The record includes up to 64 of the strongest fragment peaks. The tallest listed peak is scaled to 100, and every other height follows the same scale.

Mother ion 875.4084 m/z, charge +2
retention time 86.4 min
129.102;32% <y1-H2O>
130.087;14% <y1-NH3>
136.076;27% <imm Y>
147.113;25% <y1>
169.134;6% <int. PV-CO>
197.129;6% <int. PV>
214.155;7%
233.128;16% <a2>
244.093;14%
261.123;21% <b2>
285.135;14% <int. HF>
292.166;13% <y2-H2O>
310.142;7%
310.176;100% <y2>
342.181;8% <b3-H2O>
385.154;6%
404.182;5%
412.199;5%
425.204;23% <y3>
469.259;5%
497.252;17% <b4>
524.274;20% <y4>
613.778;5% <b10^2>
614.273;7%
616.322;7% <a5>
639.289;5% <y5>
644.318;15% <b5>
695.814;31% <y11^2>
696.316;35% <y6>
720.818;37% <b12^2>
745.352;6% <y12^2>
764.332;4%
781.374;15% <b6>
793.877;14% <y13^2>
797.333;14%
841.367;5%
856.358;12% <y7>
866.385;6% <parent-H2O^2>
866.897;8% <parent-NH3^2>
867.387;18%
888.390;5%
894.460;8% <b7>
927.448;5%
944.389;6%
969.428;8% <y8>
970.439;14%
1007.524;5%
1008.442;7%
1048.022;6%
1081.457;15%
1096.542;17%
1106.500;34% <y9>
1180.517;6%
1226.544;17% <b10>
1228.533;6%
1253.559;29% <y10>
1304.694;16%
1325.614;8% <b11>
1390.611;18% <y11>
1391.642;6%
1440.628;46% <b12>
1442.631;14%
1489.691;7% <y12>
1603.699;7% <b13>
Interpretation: YPVHFHLC(+57.02)GDVDYK
Assignment confidence: very high, 99%
Modified residues: carbamidomethylation on C8 | Share of listed intensity explained: 76% | Source protein: Cell surface hyaluronidase CEMIP2 (CEMIP2, Q9UHN6) | Residues: 547-560

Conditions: Sample species: Homo sapiens. Sample conditions: strain: LoVo. The enzyme used for digestion was trypsin. Fragmentation = HCD.